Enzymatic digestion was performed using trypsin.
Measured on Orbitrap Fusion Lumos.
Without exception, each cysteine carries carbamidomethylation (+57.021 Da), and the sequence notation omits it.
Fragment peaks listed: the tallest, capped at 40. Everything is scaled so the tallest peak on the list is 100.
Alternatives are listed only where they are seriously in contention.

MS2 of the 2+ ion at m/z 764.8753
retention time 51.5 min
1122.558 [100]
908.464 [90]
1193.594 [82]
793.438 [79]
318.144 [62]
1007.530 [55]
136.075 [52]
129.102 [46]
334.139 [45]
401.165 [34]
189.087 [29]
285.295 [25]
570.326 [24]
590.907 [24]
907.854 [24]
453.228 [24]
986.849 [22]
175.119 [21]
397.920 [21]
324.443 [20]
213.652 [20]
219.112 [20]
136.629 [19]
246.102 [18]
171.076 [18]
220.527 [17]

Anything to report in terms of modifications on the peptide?
No modifications to list.

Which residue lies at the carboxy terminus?
The residue is arginine (R).

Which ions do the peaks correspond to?
mz,ion
175.12,y1
453.23,y3
793.44,y6
908.46,y7
1007.53,y8
1122.56,y9
1193.59,y10
189.09,b2
171.08,b2-H2O
318.14,b3-H2O
219.11,internal-FA
334.14,internal-FAD
401.17,internal-ADVD

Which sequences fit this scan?
TSFADVDINIFMR
ID confidence: 0.99
Close rivals: nothing close

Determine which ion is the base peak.
The ion y9 gives the peak at m/z 1122.558; it corresponds to the last 9 residues (DVDINIFMR), charge 1+.